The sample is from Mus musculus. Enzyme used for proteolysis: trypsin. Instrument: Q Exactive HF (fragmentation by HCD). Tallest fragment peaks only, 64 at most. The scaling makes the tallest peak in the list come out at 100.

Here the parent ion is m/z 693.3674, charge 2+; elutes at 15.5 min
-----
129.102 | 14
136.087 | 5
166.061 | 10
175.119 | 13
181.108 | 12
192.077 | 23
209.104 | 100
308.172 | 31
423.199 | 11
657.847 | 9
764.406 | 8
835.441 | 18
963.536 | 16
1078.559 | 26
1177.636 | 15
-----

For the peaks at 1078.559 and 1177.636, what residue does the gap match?
Peak-to-peak difference 99.077; matches valine (V), residue mass 99.068.

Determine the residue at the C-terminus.
R, arginine.

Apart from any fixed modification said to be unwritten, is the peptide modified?
Modifications to report: none.

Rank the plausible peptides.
{"AHVDKANFTVQR": "firm, 99%"}

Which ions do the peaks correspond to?
209.104 [b(2)], 308.172 [b(3)], 1078.559 [y(9)], 835.441 [y(7)], 963.536 [y(8)], 1177.636 [y(10)], 175.119 [y(1)], 181.108 [a(2)], 423.199 [b(4)], 657.847 [y(11)++], 764.406 [y(6)]